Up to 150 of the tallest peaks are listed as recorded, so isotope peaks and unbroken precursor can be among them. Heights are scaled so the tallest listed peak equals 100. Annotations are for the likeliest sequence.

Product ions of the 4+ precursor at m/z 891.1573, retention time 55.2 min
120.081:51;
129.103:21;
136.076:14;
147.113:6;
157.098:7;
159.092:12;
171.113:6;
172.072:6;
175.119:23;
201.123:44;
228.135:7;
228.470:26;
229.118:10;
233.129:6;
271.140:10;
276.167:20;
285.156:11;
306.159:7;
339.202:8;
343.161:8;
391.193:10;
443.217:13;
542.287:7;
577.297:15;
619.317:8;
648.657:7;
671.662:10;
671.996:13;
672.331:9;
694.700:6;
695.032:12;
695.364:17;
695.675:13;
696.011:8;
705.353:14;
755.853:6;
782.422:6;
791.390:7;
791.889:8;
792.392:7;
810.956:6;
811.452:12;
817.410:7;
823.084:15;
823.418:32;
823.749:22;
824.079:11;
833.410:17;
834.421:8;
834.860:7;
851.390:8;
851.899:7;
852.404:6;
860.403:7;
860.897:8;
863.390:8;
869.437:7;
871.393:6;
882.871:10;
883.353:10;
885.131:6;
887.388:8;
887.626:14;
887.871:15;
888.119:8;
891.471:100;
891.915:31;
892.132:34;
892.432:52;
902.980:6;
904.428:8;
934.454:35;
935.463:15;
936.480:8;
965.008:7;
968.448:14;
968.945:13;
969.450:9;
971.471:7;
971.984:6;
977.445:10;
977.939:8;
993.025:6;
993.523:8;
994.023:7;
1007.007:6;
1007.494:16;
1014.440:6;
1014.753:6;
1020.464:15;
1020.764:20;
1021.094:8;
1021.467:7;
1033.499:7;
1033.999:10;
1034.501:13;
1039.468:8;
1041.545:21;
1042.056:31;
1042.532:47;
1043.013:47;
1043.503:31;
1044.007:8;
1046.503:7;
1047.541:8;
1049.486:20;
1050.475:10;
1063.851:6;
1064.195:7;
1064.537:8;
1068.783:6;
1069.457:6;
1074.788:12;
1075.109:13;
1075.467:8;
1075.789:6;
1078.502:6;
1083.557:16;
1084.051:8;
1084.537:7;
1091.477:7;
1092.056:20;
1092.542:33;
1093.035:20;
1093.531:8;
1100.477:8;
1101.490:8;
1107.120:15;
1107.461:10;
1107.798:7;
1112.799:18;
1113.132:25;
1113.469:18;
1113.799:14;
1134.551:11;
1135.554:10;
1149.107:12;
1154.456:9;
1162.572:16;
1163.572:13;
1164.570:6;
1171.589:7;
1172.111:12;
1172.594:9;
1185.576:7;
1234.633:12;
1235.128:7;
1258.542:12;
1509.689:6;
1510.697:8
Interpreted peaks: 120.081 imm F, 175.119 y1, 276.167 y2, 391.193 y3, 577.297 y5, 705.353 y6, 833.410 y7, 851.390 b16-H2O(2+), 851.899 b16-H2O(2+) M+1, 852.404 b16-H2O(2+) M+2, 860.403 b16(2+), 860.897 b16(2+) M+1, 934.454 y8, 935.463 y8 M+1, 968.448 b18-H2O(2+), 968.945 b18-H2O(2+) M+1, 969.450 b18-H2O(2+) M+2, 977.445 b18(2+), 977.939 b18(2+) M+1, 1047.541 y9, 1091.477 b20-NH3(2+), 1162.572 y10, 1163.572 y10 M+1, 1164.570 y10 M+2
Ranking:
#1 IPTEHSVLESHESEGSFSMNSNDITQQSVDTR 90%
Modifications: none
Elemental formula: C146H229N43O59S
Calculated mass: 3560.5961 Da
Precursor mass error: +1.1 ppm
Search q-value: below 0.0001
Source protein: Zinc finger and SCAN domain-containing protein 30 (ZSCAN30, Q86W11)
Protein positions: 266-297
Species: Homo sapiens

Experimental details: The material is from Homo sapiens. Pull-down of endogenously NeonGreen-tagged DNA polymerase theta (Polθ) from nuclear extracts of HEK-293T knock-in cells to identify its binding partners, compared with the same beads incubated in extracts of untagged parental HEK cells. The study addresses how Polθ repairs DNA double-strand breaks in mitosis and interacts with homologous recombination proteins; three independent experiments were analysed. Sample details: strain: HEK-293T; material: nuclear extract; extract: mNeonGreen-Trap immunoprecipitation. Peptides were generated by digestion with trypsin. The spectra come from Orbitrap Exploris 480, and fragmentation was by HCD.